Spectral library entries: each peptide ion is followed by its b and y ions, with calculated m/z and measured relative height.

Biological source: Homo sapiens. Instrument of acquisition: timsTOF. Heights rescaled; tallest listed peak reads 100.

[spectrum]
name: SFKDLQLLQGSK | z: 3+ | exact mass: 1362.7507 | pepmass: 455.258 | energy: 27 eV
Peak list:
1) mz = 363.203, ab = 79, assignment = b3
2) mz = 419.225, ab = 100, assignment = y4
3) mz = 532.309, ab = 92, assignment = y5
4) mz = 591.314, ab = 85, assignment = b5
5) mz = 645.393, ab = 95, assignment = y6
6) mz = 832.456, ab = 65, assignment = b7

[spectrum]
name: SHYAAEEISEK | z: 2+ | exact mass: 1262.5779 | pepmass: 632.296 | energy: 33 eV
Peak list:
1) mz = 225.098, ab = 62, assignment = b2
2) mz = 276.155, ab = 32, assignment = y2
3) mz = 363.187, ab = 46, assignment = y3
4) mz = 388.162, ab = 100, assignment = b3
5) mz = 459.199, ab = 42, assignment = b4
6) mz = 476.271, ab = 34, assignment = y4
7) mz = 530.236, ab = 30, assignment = b5
8) mz = 605.314, ab = 33, assignment = y5
9) mz = 659.278, ab = 56, assignment = b6
10) mz = 734.357, ab = 42, assignment = y6
11) mz = 788.321, ab = 36, assignment = b7
12) mz = 805.394, ab = 62, assignment = y7
13) mz = 876.431, ab = 47, assignment = y8
14) mz = 901.405, ab = 13, assignment = b8
15) mz = 1039.494, ab = 86, assignment = y9

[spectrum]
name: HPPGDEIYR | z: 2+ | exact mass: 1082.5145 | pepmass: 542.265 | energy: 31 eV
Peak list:
1) mz = 235.119, ab = 49, assignment = b2
2) mz = 338.182, ab = 100, assignment = y2
3) mz = 451.266, ab = 34, assignment = y3
4) mz = 580.309, ab = 43, assignment = y4
5) mz = 633.263, ab = 57, assignment = b6
6) mz = 746.347, ab = 56, assignment = b7
7) mz = 752.357, ab = 84, assignment = y6
8) mz = 849.410, ab = 53, assignment = y7
9) mz = 946.463, ab = 27, assignment = y8

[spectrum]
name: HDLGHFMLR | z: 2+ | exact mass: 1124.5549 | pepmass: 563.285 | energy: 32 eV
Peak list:
1) mz = 253.093, ab = 55, assignment = b2
2) mz = 366.177, ab = 12, assignment = b3
3) mz = 419.243, ab = 35, assignment = y3
4) mz = 423.199, ab = 42, assignment = b4
5) mz = 560.258, ab = 31, assignment = b5
6) mz = 566.312, ab = 47, assignment = y4
7) mz = 703.371, ab = 26, assignment = y5
8) mz = 707.326, ab = 46, assignment = b6
9) mz = 760.392, ab = 79, assignment = y6
10) mz = 838.366, ab = 13, assignment = b7
11) mz = 873.476, ab = 100, assignment = y7
12) mz = 988.503, ab = 5, assignment = y8

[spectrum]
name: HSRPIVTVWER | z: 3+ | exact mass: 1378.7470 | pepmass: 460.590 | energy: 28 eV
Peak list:
1) mz = 225.098, ab = 60, assignment = b2
2) mz = 296.172, ab = 48, assignment = b5^2
3) mz = 304.162, ab = 26, assignment = y2
4) mz = 345.706, ab = 71, assignment = b6^2
5) mz = 381.199, ab = 44, assignment = b3
6) mz = 490.241, ab = 67, assignment = y3
7) mz = 500.285, ab = 28, assignment = y8^2
8) mz = 578.335, ab = 34, assignment = y9^2
9) mz = 589.309, ab = 43, assignment = y4
10) mz = 591.336, ab = 75, assignment = b5
11) mz = 621.851, ab = 100, assignment = y10^2
12) mz = 690.357, ab = 75, assignment = y5
13) mz = 690.405, ab = 8, assignment = b6
14) mz = 789.425, ab = 31, assignment = y6
15) mz = 791.452, ab = 34, assignment = b7
16) mz = 890.521, ab = 30, assignment = b8
17) mz = 999.562, ab = 23, assignment = y8
18) mz = 1076.600, ab = 28, assignment = b9

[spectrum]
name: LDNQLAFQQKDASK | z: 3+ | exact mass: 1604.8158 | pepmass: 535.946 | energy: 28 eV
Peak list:
1) mz = 229.118, ab = 20, assignment = b2
2) mz = 420.209, ab = 28, assignment = y4
3) mz = 568.309, ab = 15, assignment = y10^2
4) mz = 584.304, ab = 13, assignment = b5
5) mz = 655.341, ab = 25, assignment = b6
6) mz = 689.360, ab = 83, assignment = y12^2
7) mz = 730.362, ab = 22, assignment = b13^2
8) mz = 746.873, ab = 100, assignment = y13^2
9) mz = 930.468, ab = 25, assignment = b8